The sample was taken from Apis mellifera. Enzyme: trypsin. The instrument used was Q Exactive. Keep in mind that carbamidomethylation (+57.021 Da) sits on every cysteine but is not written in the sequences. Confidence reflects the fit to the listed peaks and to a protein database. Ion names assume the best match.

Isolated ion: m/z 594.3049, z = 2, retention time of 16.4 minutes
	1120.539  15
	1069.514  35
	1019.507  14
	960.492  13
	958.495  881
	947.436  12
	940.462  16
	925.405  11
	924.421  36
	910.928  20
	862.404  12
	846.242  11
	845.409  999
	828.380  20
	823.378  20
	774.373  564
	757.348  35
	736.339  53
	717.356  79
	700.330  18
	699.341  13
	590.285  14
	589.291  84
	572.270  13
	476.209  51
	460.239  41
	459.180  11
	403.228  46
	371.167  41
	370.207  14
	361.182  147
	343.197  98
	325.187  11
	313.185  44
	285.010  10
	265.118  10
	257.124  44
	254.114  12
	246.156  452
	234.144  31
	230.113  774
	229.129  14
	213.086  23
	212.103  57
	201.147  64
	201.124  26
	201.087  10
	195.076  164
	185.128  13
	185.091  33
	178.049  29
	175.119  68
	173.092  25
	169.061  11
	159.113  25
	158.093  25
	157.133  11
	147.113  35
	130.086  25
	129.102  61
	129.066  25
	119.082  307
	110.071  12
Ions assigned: 175.119 [y_1 +R], 246.156 [y_2 +A], 361.182 [y_3 +D], 476.209 [y_4 +D], 589.291 [y_5 +L], 717.356 [y_6 +Q], 774.373 [y_7 +G], 845.409 [y_8 +A], 958.495 [y_9 +I], 230.113 [b_2 +TQ], 343.197 [b_3 +I], 158.093 [y_1-NH3], 229.129 [y_2-NH3], 459.180 [y_4-NH3], 572.270 [y_5-NH3], 699.341 [y_6-H2O], 700.330 [y_6-NH3], 757.348 [y_7-NH3], 828.380 [y_8-NH3], 212.103 [b_2-H2O], 213.086 [b_2-NH3], 325.187 [b_3-H2O], 129.066 [int(AG)], 157.133 [int(IA-CO)], 185.128 [int(IA)], 257.124 [int(AGQ)], 313.185 [int(QIA)], 370.207 [int(QIAG)]
Plausible peptides: {"TQIAGQLDDAR": 0.99}
Modifications: none
Chemical formula: C48H82N16O19
Theoretical neutral mass: 1186.5942 Da
Precursor mass error: +0.9 ppm
Matched intensity: 78%
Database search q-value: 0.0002
Taxon: Apis mellifera
Measured neutral mass: 1186.595 Da
Order not shown by the fragments: T1-Q2